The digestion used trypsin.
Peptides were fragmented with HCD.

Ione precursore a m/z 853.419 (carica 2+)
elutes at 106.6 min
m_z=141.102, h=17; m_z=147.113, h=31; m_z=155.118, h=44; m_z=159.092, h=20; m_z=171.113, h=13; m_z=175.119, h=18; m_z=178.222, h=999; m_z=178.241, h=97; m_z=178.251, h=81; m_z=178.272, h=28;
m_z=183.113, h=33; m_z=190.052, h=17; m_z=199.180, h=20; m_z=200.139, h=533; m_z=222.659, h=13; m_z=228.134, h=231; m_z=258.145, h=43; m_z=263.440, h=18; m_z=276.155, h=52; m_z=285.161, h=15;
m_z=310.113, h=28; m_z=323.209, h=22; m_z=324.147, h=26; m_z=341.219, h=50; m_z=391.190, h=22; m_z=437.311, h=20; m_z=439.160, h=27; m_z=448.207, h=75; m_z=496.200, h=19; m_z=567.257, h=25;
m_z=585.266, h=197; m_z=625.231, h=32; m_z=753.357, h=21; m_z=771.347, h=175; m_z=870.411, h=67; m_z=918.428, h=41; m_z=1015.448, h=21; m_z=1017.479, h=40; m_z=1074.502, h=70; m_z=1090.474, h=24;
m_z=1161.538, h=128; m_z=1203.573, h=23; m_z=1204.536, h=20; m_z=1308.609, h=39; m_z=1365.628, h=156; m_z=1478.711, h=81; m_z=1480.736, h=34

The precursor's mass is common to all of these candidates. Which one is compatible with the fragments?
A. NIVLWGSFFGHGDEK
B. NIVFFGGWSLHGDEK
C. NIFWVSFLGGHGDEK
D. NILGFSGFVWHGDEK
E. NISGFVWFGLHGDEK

D: NILGFSGFVWHGDEK.

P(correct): 99%
Identified fragments: 147.11 y1; 159.09 Imm-W; 171.11 internal-LG; 200.14 a2; 228.13 b2; 258.15 y2-H2O; 276.16 y2; 310.11 internal-HGD; 323.21 b3-H2O; 324.15 internal-WH; 341.22 b3; 439.16 internal-HGDE; 448.21 y4; 567.26 y5-H2O; 585.27 y5; 771.35 y6; 870.41 y7; 1017.48 y8; 1074.50 y9; 1161.54 y10; 1308.61 y11; 1365.63 y12; 1478.71 y13